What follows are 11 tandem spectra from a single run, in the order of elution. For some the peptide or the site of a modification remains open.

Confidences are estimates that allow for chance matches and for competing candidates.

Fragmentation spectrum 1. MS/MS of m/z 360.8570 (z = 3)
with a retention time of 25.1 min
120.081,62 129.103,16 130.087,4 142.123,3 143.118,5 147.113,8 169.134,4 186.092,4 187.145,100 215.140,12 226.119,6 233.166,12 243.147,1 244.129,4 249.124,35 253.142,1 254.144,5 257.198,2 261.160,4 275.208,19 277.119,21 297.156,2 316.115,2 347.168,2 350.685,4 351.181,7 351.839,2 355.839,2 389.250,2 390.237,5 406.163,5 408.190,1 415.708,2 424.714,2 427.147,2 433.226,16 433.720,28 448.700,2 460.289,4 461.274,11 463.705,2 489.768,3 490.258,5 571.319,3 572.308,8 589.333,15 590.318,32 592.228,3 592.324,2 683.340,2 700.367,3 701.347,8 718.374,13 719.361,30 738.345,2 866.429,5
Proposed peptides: {"TLFEEAN(deam)KK": "confident, 99%"}
Peak annotations:
120.081,62(F immonium) 129.103,16(y1-H2O) 130.087,4(y1-NH3) 142.123,3(?) 143.118,5(?) 147.113,8(y1) 169.134,4(?) 186.092,4(?) 187.145,100(a2) 215.140,12(b2) 226.119,6(?) 233.166,12(internal LF-CO) 243.147,1(?) 244.129,4(internal N(deam)K) 249.124,35(internal FE-CO) 253.142,1(?) 254.144,5(?) 257.198,2(y2-H2O) 261.160,4(internal LF) 275.208,19(y2) 277.119,21(internal FE) 297.156,2(?) 316.115,2(internal EAN(deam)) 347.168,2(?) 350.685,4(?) 351.181,7(y6-H2O^2) 351.839,2(?) 355.839,2(?) 389.250,2(?) 390.237,5(y3) 406.163,5(internal FEE) 408.190,1(?) 415.708,2(?) 424.714,2(y7-H2O^2) 427.147,2(?) 433.226,16(?) 433.720,28(y7^2) 448.700,2(?) 460.289,4(?) 461.274,11(y4) 463.705,2(?) 489.768,3(?) 490.258,5(y8^2) 571.319,3(?) 572.308,8(y5-H2O) 589.333,15(?) 590.318,32(y5) 592.228,3(?) 592.324,2(?) 683.340,2(?) 700.367,3(?) 701.347,8(y6-H2O) 718.374,13(?) 719.361,30(y6) 738.345,2(?) 866.429,5(y7)

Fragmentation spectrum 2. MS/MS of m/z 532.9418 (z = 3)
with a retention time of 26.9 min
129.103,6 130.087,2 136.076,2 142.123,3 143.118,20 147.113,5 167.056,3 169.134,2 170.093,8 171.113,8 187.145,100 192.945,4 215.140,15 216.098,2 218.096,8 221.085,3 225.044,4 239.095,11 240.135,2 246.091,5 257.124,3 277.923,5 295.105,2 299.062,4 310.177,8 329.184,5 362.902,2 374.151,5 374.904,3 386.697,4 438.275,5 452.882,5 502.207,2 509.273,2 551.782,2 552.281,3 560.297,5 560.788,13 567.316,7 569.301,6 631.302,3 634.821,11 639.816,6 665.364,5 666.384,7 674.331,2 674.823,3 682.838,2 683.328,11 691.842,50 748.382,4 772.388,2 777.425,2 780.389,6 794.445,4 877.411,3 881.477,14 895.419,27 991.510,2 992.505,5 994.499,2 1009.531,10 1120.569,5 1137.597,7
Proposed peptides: {"TINMQQSQVEKYK": "confident, 99%"}
Peak annotations:
129.103,6(y1-H2O) 130.087,2(y1-NH3) 136.076,2(Y immonium) 142.123,3(?) 143.118,20(?) 147.113,5(y1) 167.056,3(?) 169.134,2(?) 170.093,8(?) 171.113,8(?) 187.145,100(a2) 192.945,4(?) 215.140,15(b2) 216.098,2(internal QS) 218.096,8(internal NM-CO) 221.085,3(?) 225.044,4(?) 239.095,11(?) 240.135,2(?) 246.091,5(internal NM) 257.124,3(internal QQ) 277.923,5(?) 295.105,2(?) 299.062,4(?) 310.177,8(y2) 329.184,5(b3) 362.902,2(?) 374.151,5(internal NMQ) 374.904,3(?) 386.697,4(?) 438.275,5(y3) 452.882,5(?) 502.207,2(internal NMQQ) 509.273,2(?) 551.782,2(?) 552.281,3(?) 560.297,5(y9-H2O^2) 560.788,13(y9-NH3^2) 567.316,7(y4) 569.301,6(y9^2) 631.302,3(?) 634.821,11(y10^2) 639.816,6(?) 665.364,5(?) 666.384,7(y5) 674.331,2(?) 674.823,3(?) 682.838,2(y11-H2O^2) 683.328,11(y11-NH3^2) 691.842,50(y11^2) 748.382,4(y12^2) 772.388,2(?) 777.425,2(?) 780.389,6(?) 794.445,4(y6) 877.411,3(?) 881.477,14(y7) 895.419,27(?) 991.510,2(?) 992.505,5(y8-NH3) 994.499,2(?) 1009.531,10(y8) 1120.569,5(y9-NH3) 1137.597,7(y9)

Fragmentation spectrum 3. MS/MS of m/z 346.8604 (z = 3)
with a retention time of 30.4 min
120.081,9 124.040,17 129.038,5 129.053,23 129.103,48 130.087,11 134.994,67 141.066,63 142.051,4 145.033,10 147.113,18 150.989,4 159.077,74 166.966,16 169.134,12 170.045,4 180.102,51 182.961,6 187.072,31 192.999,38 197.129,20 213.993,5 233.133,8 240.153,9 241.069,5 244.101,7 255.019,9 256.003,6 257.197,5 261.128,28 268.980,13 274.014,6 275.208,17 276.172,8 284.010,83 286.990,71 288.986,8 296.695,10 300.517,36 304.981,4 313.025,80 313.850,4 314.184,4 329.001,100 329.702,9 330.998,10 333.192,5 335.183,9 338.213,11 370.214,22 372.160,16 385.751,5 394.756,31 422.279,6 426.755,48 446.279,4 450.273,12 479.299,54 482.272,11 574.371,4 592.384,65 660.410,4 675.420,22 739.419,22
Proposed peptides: {"GELM(ox)IGFKK": "confident, 99%"}
Peak annotations:
120.081,9(F immonium) 124.040,17(?) 129.038,5(?) 129.053,23(?) 129.103,48(y1-H2O) 130.087,11(y1-NH3) 134.994,67(?) 141.066,63(?) 142.051,4(?) 145.033,10(?) 147.113,18(y1) 150.989,4(?) 159.077,74(a2) 166.966,16(?) 169.134,12(?) 170.045,4(?) 180.102,51(?) 182.961,6(?) 187.072,31(b2) 192.999,38(?) 197.129,20(?) 213.993,5(?) 233.133,8(?) 240.153,9(y4^2) 241.069,5(?) 244.101,7(?) 255.019,9(?) 256.003,6(?) 257.197,5(y2-H2O) 261.128,28(?) 268.980,13(?) 274.014,6(?) 275.208,17(y2) 276.172,8(?) 284.010,83(?) 286.990,71(?) 288.986,8(?) 296.695,10(y5^2) 300.517,36(?) 304.981,4(?) 313.025,80(?) 313.850,4(?) 314.184,4(?) 329.001,100(?) 329.702,9(?) 330.998,10(?) 333.192,5(internal GFK) 335.183,9(?) 338.213,11(y6-CH4SO^2) 370.214,22(y6^2) 372.160,16(?) 385.751,5(?) 394.756,31(y7-CH4SO^2) 422.279,6(y3) 426.755,48(y7^2) 446.279,4(internal IGFK) 450.273,12(?) 479.299,54(y4) 482.272,11(y8-H2O^2) 574.371,4(?) 592.384,65(y5) 660.410,4(?) 675.420,22(y6-CH4SO) 739.419,22(y6)

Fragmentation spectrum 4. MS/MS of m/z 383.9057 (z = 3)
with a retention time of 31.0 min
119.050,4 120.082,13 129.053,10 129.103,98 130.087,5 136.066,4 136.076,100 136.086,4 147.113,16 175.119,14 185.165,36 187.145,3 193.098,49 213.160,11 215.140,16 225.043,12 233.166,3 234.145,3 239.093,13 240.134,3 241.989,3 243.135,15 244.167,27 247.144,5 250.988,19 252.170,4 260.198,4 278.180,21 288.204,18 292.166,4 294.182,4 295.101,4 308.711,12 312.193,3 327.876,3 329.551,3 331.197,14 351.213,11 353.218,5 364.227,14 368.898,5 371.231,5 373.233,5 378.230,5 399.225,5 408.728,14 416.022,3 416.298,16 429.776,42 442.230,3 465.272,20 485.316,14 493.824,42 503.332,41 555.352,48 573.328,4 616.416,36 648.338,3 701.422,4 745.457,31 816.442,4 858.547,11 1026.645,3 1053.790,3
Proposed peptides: {"YKLELSKLR": "confident, 99%"}
Peak annotations:
119.050,4(?) 120.082,13(?) 129.053,10(?) 129.103,98(?) 130.087,5(?) 136.066,4(?) 136.076,100(Y immonium) 136.086,4(?) 147.113,16(?) 175.119,14(y1) 185.165,36(?) 187.145,3(?) 193.098,49(?) 213.160,11(?) 215.140,16(internal LE-CO) 225.043,12(?) 233.166,3(?) 234.145,3(?) 239.093,13(?) 240.134,3(?) 241.989,3(?) 243.135,15(internal LE) 244.167,27(?) 247.144,5(?) 250.988,19(?) 252.170,4(y4^2) 260.198,4(?) 278.180,21(?) 288.204,18(y2) 292.166,4(b2) 294.182,4(?) 295.101,4(?) 308.711,12(y5^2) 312.193,3(?) 327.876,3(?) 329.551,3(y8^3) 331.197,14(?) 351.213,11(?) 353.218,5(internal KLE-H2O) 364.227,14(y6-H2O^2) 368.898,5(?) 371.231,5(internal KLE) 373.233,5(y6^2) 378.230,5(parent-NH3^3) 399.225,5(?) 408.728,14(?) 416.022,3(?) 416.298,16(y3) 429.776,42(y7^2) 442.230,3(?) 465.272,20(?) 485.316,14(y4-H2O) 493.824,42(y8^2) 503.332,41(y4) 555.352,48(?) 573.328,4(?) 616.416,36(y5) 648.338,3(?) 701.422,4(?) 745.457,31(y6) 816.442,4(?) 858.547,11(y7) 1026.645,3(?) 1053.790,3(?)

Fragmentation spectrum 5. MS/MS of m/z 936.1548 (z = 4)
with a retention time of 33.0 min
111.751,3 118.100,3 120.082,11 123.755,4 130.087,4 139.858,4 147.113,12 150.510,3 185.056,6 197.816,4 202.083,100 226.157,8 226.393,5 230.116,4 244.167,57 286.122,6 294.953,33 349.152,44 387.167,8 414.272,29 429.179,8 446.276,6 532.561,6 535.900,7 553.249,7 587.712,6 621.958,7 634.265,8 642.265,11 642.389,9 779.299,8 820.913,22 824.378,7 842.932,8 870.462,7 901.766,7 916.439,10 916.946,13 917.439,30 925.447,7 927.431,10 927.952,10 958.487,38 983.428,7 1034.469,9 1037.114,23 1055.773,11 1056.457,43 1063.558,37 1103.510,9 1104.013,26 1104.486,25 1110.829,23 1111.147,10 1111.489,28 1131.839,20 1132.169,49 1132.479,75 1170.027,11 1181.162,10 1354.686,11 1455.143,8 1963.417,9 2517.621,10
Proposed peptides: {"SNFPMGPGSDGPM(ox)GGMGGMEPHHMNGSLGSGDIDGLPK": "unlikely, 35%", "SNFPMGPGSDGPMGGM(ox)GGMEPHHMNGSLGSGDIDGLPK": "unlikely, 30%", "SNFPMGPGSDGPMGGMGGM(ox)EPHHMNGSLGSGDIDGLPK": "unlikely, 20%"}
The fragments leave the site open.
Peak annotations for the leading candidate:
111.751,3(?) 118.100,3(?) 120.082,11(F immonium) 123.755,4(?) 130.087,4(y1-NH3) 139.858,4(?) 147.113,12(y1) 150.510,3(?) 185.056,6(b2-NH3) 197.816,4(?) 202.083,100(b2) 226.157,8(y2-H2O) 226.393,5(?) 230.116,4(?) 244.167,57(y2) 286.122,6(internal PMG) 294.953,33(?) 349.152,44(b3) 387.167,8(?) 414.272,29(y4) 429.179,8(b4-NH3) 446.276,6(?) 532.561,6(?) 535.900,7(?) 553.249,7(?) 587.712,6(?) 621.958,7(?) 634.265,8(b6) 642.265,11(?) 642.389,9(y6) 779.299,8(?) 820.913,22(?) 824.378,7(?) 842.932,8(?) 870.462,7(?) 901.766,7(?) 916.439,10(y18^2) 916.946,13(y18^2 13C) 917.439,30(?) 925.447,7(?) 927.431,10(?) 927.952,10(?) 958.487,38(y10) 983.428,7(?) 1034.469,9(?) 1037.114,23(?) 1055.773,11(?) 1056.457,43(?) 1063.558,37(?) 1103.510,9(y22^2) 1104.013,26(?) 1104.486,25(?) 1110.829,23(?) 1111.147,10(?) 1111.489,28(?) 1131.839,20(y35^3) 1132.169,49(y35^3 13C) 1132.479,75(?) 1170.027,11(?) 1181.162,10(?) 1354.686,11(?) 1455.143,8(?) 1963.417,9(?) 2517.621,10(?)

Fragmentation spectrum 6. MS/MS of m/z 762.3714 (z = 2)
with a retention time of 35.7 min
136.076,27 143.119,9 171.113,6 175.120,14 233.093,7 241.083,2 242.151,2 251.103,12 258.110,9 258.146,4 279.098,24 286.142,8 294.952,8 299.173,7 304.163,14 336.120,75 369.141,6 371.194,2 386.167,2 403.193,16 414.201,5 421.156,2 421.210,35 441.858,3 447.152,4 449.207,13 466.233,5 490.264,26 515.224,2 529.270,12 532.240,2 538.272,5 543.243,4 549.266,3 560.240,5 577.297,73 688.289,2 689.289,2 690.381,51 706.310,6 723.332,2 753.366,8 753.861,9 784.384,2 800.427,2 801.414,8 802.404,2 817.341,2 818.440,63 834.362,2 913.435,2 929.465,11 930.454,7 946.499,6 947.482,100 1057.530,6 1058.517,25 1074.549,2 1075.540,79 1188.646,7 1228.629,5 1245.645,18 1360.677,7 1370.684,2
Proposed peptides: {"YDGLQQ(deam)QLSSVER": "confident, 99%"}
Peak annotations:
136.076,27(Y immonium) 143.119,9(internal GL-CO) 171.113,6(internal GL) 175.120,14(y1) 233.093,7(?) 241.083,2(?) 242.151,2(internal LQ) 251.103,12(a2) 258.110,9(internal QQ(deam)) 258.146,4(?) 279.098,24(b2) 286.142,8(internal DGL) 294.952,8(?) 299.173,7(internal GLQ) 304.163,14(y2) 336.120,75(b3) 369.141,6(?) 371.194,2(internal LQQ(deam)) 386.167,2(internal QQ(deam)Q) 403.193,16(?) 414.201,5(internal DGLQ) 421.156,2(?) 421.210,35(a4) 441.858,3(?) 447.152,4(?) 449.207,13(b4) 466.233,5(?) 490.264,26(y4) 515.224,2(?) 529.270,12(y9-H2O^2) 532.240,2(?) 538.272,5(y9^2) 543.243,4(?) 549.266,3(?) 560.240,5(b5-NH3) 577.297,73(y5) 688.289,2(b6-H2O) 689.289,2(?) 690.381,51(y6) 706.310,6(b6) 723.332,2(?) 753.366,8(parent-H2O^2) 753.861,9(parent-NH3^2) 784.384,2(?) 800.427,2(y7-H2O) 801.414,8(y7-NH3) 802.404,2(?) 817.341,2(b7-NH3) 818.440,63(y7) 834.362,2(b7) 913.435,2(?) 929.465,11(y8-H2O) 930.454,7(y8-NH3) 946.499,6(?) 947.482,100(y8) 1057.530,6(y9-H2O) 1058.517,25(y9-NH3) 1074.549,2(?) 1075.540,79(y9) 1188.646,7(?) 1228.629,5(y11-NH3) 1245.645,18(y11) 1360.677,7(y12) 1370.684,2(?)

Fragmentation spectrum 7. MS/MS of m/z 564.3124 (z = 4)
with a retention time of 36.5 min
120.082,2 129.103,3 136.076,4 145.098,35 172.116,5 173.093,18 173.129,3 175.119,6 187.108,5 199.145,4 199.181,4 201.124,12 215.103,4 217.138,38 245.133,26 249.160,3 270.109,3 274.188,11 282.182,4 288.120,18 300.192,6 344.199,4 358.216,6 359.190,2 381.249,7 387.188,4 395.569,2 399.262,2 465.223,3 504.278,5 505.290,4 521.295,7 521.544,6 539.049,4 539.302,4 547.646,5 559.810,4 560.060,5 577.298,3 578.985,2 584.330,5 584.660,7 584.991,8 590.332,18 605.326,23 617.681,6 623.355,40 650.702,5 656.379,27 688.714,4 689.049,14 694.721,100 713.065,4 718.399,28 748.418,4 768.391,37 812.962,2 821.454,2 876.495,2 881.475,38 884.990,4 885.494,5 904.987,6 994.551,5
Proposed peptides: {"TADVVQQAKEIIRDRQEVR": "confident, 99%"}
Peak annotations:
120.082,2(?) 129.103,3(?) 136.076,4(?) 145.098,35(a2) 172.116,5(?) 173.093,18(b2) 173.129,3(?) 175.119,6(y1) 187.108,5(internal DV-CO) 199.145,4(internal VV) 199.181,4(?) 201.124,12(?) 215.103,4(internal DV) 217.138,38(?) 245.133,26(?) 249.160,3(?) 270.109,3(b3-H2O) 274.188,11(y2) 282.182,4(?) 288.120,18(b3) 300.192,6(?) 344.199,4(y5^2) 358.216,6(?) 359.190,2(a4) 381.249,7(?) 387.188,4(b4) 395.569,2(y9^3) 399.262,2(?) 465.223,3(?) 504.278,5(?) 505.290,4(?) 521.295,7(y17^4) 521.544,6(y17^4 13C) 539.049,4(y18^4) 539.302,4(y18^4 13C) 547.646,5(y13^3) 559.810,4(parent-H2O^4) 560.060,5(parent-NH3^4) 577.298,3(?) 578.985,2(?) 584.330,5(y9-NH3^2) 584.660,7(?) 584.991,8(?) 590.332,18(y14^3) 605.326,23(?) 617.681,6(?) 623.355,40(y15^3) 650.702,5(?) 656.379,27(y16^3) 688.714,4(?) 689.049,14(?) 694.721,100(y17^3) 713.065,4(?) 718.399,28(y18^3) 748.418,4(y12-NH3^2) 768.391,37(?) 812.962,2(?) 821.454,2(?) 876.495,2(?) 881.475,38(?) 884.990,4(y14^2) 885.494,5(y14^2 13C) 904.987,6(?) 994.551,5(?)

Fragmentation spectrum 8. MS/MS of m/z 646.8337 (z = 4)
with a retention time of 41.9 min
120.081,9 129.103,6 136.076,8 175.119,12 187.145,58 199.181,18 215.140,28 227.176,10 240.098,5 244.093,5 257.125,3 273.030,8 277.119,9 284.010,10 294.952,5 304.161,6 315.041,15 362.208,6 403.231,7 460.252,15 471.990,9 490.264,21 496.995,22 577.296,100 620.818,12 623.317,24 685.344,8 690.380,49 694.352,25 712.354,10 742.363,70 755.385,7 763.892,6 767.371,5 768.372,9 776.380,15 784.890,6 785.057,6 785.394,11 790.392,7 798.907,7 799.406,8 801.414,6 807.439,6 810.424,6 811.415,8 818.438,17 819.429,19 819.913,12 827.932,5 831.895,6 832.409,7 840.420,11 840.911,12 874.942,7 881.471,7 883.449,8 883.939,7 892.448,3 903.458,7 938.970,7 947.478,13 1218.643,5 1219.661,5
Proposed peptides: {"TLFEEANKKYDGLQQQLSSVER picked at isotope +1": "probable, 85%"}
Peak annotations:
120.081,9(F immonium) 129.103,6(?) 136.076,8(Y immonium) 175.119,12(y1) 187.145,58(a2) 199.181,18(?) 215.140,28(b2) 227.176,10(?) 240.098,5(?) 244.093,5(?) 257.125,3(internal QQ) 273.030,8(?) 277.119,9(internal FE) 284.010,10(?) 294.952,5(?) 304.161,6(y2) 315.041,15(?) 362.208,6(b3) 403.231,7(y3) 460.252,15(?) 471.990,9(?) 490.264,21(y4) 496.995,22(?) 577.296,100(y5) 620.818,12(?) 623.317,24(?) 685.344,8(?) 690.380,49(y6) 694.352,25(?) 712.354,10(?) 742.363,70(?) 755.385,7(b13^2) 763.892,6(?) 767.371,5(?) 768.372,9(?) 776.380,15(?) 784.890,6(?) 785.057,6(?) 785.394,11(?) 790.392,7(y20^3) 798.907,7(?) 799.406,8(?) 801.414,6(y7-NH3) 807.439,6(?) 810.424,6(?) 811.415,8(?) 818.438,17(y7) 819.429,19(?) 819.913,12(?) 827.932,5(?) 831.895,6(?) 832.409,7(?) 840.420,11(?) 840.911,12(?) 874.942,7(?) 881.471,7(y15-NH3^2) 883.449,8(b15^2) 883.939,7(?) 892.448,3(?) 903.458,7(?) 938.970,7(?) 947.478,13(b16^2) 1218.643,5(?) 1219.661,5(?)

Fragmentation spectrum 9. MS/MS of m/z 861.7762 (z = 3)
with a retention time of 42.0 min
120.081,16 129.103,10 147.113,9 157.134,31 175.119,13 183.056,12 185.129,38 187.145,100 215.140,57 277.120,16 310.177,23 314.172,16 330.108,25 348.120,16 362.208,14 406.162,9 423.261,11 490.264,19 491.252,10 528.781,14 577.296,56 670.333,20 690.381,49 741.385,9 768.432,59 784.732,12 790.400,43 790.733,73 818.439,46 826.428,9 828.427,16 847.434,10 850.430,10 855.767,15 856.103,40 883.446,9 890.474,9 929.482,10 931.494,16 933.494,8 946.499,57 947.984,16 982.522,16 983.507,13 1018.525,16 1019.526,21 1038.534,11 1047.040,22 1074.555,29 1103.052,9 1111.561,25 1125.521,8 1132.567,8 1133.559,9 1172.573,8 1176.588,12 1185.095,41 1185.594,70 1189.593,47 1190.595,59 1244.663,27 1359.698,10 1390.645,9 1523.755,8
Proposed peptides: {"TLFEEANKKYDGLQQQLSSVER": "confident, 99%"}
Peak annotations:
120.081,16(F immonium) 129.103,10(?) 147.113,9(?) 157.134,31(?) 175.119,13(y1) 183.056,12(?) 185.129,38(?) 187.145,100(a2) 215.140,57(b2) 277.120,16(internal FE) 310.177,23(?) 314.172,16(?) 330.108,25(?) 348.120,16(?) 362.208,14(b3) 406.162,9(internal FEE) 423.261,11(?) 490.264,19(y4) 491.252,10(b4) 528.781,14(y9-H2O^2) 577.296,56(y5) 670.333,20(b11^2) 690.381,49(y6) 741.385,9(?) 768.432,59(?) 784.732,12(?) 790.400,43(y20^3) 790.733,73(y20^3 13C) 818.439,46(y7) 826.428,9(?) 828.427,16(?) 847.434,10(?) 850.430,10(?) 855.767,15(parent-H2O^3) 856.103,40(parent-NH3^3) 883.446,9(b15^2) 890.474,9(?) 929.482,10(?) 931.494,16(?) 933.494,8(?) 946.499,57(y8) 947.984,16(?) 982.522,16(y17^2) 983.507,13(?) 1018.525,16(?) 1019.526,21(?) 1038.534,11(b18-H2O^2) 1047.040,22(y18^2) 1074.555,29(y9) 1103.052,9(y19-NH3^2) 1111.561,25(y19^2) 1125.521,8(?) 1132.567,8(?) 1133.559,9(?) 1172.573,8(?) 1176.588,12(y20-NH3^2) 1185.095,41(y20^2) 1185.594,70(y20^2 13C) 1189.593,47(?) 1190.595,59(?) 1244.663,27(y11) 1359.698,10(y12) 1390.645,9(?) 1523.755,8(?)

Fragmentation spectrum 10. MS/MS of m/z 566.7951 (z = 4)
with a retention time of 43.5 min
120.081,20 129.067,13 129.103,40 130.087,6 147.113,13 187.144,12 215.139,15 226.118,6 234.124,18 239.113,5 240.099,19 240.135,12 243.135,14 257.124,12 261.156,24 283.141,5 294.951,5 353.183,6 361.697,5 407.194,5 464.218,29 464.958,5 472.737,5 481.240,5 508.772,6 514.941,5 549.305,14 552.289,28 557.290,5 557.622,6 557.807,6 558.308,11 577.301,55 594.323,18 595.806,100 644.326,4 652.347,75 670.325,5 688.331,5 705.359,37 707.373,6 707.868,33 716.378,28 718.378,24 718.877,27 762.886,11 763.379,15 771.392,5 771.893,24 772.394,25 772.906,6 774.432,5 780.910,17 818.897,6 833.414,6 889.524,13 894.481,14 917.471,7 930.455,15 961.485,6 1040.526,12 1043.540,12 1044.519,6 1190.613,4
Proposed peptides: {"KYDGLQQQLSSVERELENK": "confident, 99%"}
Peak annotations:
120.081,20(?) 129.067,13(?) 129.103,40(y1-H2O) 130.087,6(y1-NH3) 147.113,13(y1) 187.144,12(?) 215.139,15(internal EL-CO) 226.118,6(?) 234.124,18(?) 239.113,5(?) 240.099,19(?) 240.135,12(?) 243.135,14(internal EL) 257.124,12(internal QQ) 261.156,24(y2) 283.141,5(?) 294.951,5(?) 353.183,6(b6^2) 361.697,5(?) 407.194,5(b3) 464.218,29(b4) 464.958,5(?) 472.737,5(?) 481.240,5(b8^2) 508.772,6(y8^2) 514.941,5(?) 549.305,14(a5) 552.289,28(y9^2) 557.290,5(?) 557.622,6(?) 557.807,6(?) 558.308,11(?) 577.301,55(b5) 594.323,18(?) 595.806,100(y10^2) 644.326,4(?) 652.347,75(y11^2) 670.325,5(?) 688.331,5(b6-NH3) 705.359,37(b6) 707.373,6(y12-H2O^2) 707.868,33(y12-NH3^2) 716.378,28(y12^2) 718.378,24(?) 718.877,27(?) 762.886,11(?) 763.379,15(?) 771.392,5(?) 771.893,24(y13-NH3^2) 772.394,25(y13-NH3^2 13C) 772.906,6(?) 774.432,5(?) 780.910,17(?) 818.897,6(?) 833.414,6(b7) 889.524,13(?) 894.481,14(?) 917.471,7(y7) 930.455,15(?) 961.485,6(b8) 1040.526,12(?) 1043.540,12(?) 1044.519,6(?) 1190.613,4(y10)

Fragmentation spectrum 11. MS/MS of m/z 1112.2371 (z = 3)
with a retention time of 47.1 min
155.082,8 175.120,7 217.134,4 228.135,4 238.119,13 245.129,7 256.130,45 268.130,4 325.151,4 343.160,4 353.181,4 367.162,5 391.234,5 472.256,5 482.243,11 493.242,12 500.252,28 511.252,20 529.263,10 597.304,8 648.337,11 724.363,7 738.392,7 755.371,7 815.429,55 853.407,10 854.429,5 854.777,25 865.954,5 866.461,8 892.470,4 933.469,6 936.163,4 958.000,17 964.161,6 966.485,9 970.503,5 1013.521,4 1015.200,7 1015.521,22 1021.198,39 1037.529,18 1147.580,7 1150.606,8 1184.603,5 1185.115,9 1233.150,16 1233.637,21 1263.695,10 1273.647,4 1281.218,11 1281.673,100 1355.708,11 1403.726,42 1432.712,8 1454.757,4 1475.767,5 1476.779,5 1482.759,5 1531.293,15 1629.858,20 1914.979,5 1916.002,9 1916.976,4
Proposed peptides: {"SSVPGTPFPPPVQQ(deam)PSTPGPDLLALEEEYKR": "possible, 55%", "SSVPGTPFPPPVQ(deam)QPSTPGPDLLALEEEYKR": "possible, 45%"}
The fragments leave the site open.
Peak annotations for the leading candidate:
155.082,8(internal PG) 175.120,7(y1) 217.134,4(internal PF-CO) 228.135,4(internal VQ) 238.119,13(?) 245.129,7(internal PF) 256.130,45(b3-H2O) 268.130,4(?) 325.151,4(?) 343.160,4(internal STPG) 353.181,4(b4-H2O) 367.162,5(internal PGPD) 391.234,5(internal PPPV) 472.256,5(?) 482.243,11(?) 493.242,12(?) 500.252,28(internal PGTPF) 511.252,20(b6-H2O) 529.263,10(b6) 597.304,8(internal PGTPFP) 648.337,11(internal PPPVQQ(deam)) 724.363,7(y5) 738.392,7(y12^2) 755.371,7(b8-H2O) 815.429,55(y14^2) 853.407,10(y6) 854.429,5(?) 854.777,25(?) 865.954,5(y15^2) 866.461,8(y15^2 13C) 892.470,4(?) 933.469,6(?) 936.163,4(?) 958.000,17(y17^2) 964.161,6(?) 966.485,9(y7) 970.503,5(?) 1013.521,4(y18-H2O^2) 1015.200,7(?) 1015.521,22(?) 1021.198,39(y28^3) 1037.529,18(y8) 1147.580,7(?) 1150.606,8(y9) 1184.603,5(y21^2) 1185.115,9(?) 1233.150,16(y22^2) 1233.637,21(?) 1263.695,10(y10) 1273.647,4(b13-H2O) 1281.218,11(?) 1281.673,100(y23^2) 1355.708,11(?) 1403.726,42(y25^2) 1432.712,8(?) 1454.757,4(?) 1475.767,5(y12) 1476.779,5(y12 13C) 1482.759,5(y27^2) 1531.293,15(y28^2) 1629.858,20(y14) 1914.979,5(y17) 1916.002,9(?) 1916.976,4(?)

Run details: Species sampled: Homo sapiens. Protein cleavage by trypsin. Fragmentation by HCD.